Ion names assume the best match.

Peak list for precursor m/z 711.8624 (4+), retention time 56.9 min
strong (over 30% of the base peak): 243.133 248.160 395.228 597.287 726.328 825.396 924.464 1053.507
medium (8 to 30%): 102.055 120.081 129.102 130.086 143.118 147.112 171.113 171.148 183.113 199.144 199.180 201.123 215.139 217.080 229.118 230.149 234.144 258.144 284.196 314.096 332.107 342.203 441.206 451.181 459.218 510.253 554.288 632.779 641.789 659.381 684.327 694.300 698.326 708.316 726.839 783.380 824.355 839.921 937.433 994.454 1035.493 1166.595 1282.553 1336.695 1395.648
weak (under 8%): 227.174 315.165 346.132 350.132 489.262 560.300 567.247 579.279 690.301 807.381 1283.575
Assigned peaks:
mz,ion
147.112,y1 +K
248.160,y2 +T
395.228,y3 +F
510.253,y4 +D
597.287,y5 +S
726.328,y6 +E
825.396,y7 +V
924.464,y8 +V
1053.507,y9 +E
1166.595,y10 +L
1336.695,y12 +GL
567.247,b5
824.355,b8 +DAA
937.433,b9 +L
994.454,b10 +G
1282.553,b14
641.789,b14^2
1395.648,b15 +I
698.326,b15^2
783.380,b17^2 +IG
839.921,b18^2 +L
129.102,y1-H2O
130.086,y1-NH3
230.149,y2-H2O
579.279,y5-H2O
708.316,y6-H2O
807.381,y7-H2O
1035.493,y9-H2O
632.779,b14-H2O^2
143.118,int LG-CO
171.113,int LG
171.148,int VV-CO
199.144,int VV
199.180,int II-CO
201.123,int EV-CO
215.139,int LE-CO
217.080,int ES
227.174,int II
229.118,int EV
243.133,int LE
258.144,int LGS
284.196,int GII
314.096,int ESD-H2O
315.165,int DKA
332.107,int ESD
342.203,int LEV
350.132,int SDF
451.181,int SDFT
102.055,imm E
120.081,imm F
Best hit: DDKAHDAALGSGSGIIGLLEVVESDFTK, probability 99%
Mods: none
Molecular formula: C123H198N32O45
Calculated mass: 2843.4189 Da
Intensity explained: 89%
Bond coverage: 18 of 27
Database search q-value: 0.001
Neutral mass: 2843.420 Da
Order not shown by the fragments: D1-H5, D6-A8, S11-G14

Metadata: The sample is from Prorocentrum donghaiense. Recorded for this sample: material: cells (field phytoplankton); setting: coastal sea, dinoflagellate bloom area; extract: tryptic peptides, high-pH reversed-phase fraction. The enzyme used for digestion was trypsin. Measured on Q Exactive HF (HCD).